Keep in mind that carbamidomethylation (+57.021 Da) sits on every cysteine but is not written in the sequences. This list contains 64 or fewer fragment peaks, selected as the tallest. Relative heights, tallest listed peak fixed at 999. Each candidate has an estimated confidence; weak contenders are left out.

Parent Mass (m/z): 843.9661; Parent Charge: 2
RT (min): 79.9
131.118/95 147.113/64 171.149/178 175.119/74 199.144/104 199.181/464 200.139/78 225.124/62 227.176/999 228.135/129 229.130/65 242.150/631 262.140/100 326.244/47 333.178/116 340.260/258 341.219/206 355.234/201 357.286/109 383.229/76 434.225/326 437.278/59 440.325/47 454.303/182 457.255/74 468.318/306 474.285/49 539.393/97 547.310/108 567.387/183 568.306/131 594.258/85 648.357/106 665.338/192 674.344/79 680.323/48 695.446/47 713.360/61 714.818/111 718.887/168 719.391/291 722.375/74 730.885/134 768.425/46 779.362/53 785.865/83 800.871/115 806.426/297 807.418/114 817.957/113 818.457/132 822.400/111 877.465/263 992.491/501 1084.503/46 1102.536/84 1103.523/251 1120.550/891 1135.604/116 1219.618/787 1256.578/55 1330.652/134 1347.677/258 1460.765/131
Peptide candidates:
1) LLLQVQDASATITADK, very strong
PTMs: none | Error: -1.4 ppm | Explained intensity: 78% | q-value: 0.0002 | Neutral mass: 1685.918 Da
Fragment matches:
y1: 147.113
y2: 262.140
y3: 333.178
y4: 434.225
y5: 547.310
y6: 648.357
y7: 719.391
y8: 806.426
y9: 877.465
y10: 992.491
y11: 1120.550
y12: 1219.618
y13: 1347.677
y13^2: 674.344
y14: 1460.765
y14^2: 730.885
b2: 227.176
b3: 340.260
b4: 468.318
b5: 567.387
b6: 695.446
y11-H2O: 1102.536
y11-NH3: 1103.523
y13-NH3: 1330.652
y13-H2O^2: 665.338
y14-NH3^2: 722.375
a2: 199.181
a4: 440.325
a5: 539.393
int. QV-CO: 200.139
int. QV: 228.135
int. LQ: 242.150
int. LQV: 341.219
int. LLQ: 355.234
int. LLQV: 454.303

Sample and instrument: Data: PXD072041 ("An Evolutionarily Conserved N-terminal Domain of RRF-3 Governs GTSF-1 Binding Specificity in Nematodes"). The study covers Caenorhabditis briggsae and Pristionchus pacificus. Recorded for this sample: material: whole animals (gravid adults); genotype: wild type; treatment: IgG control (rabbit IgG); time: adult; extract: immunoprecipitation. The protein sample was treated with trypsin for digestion. Instrument: Q Exactive Plus; fragmentation: HCD.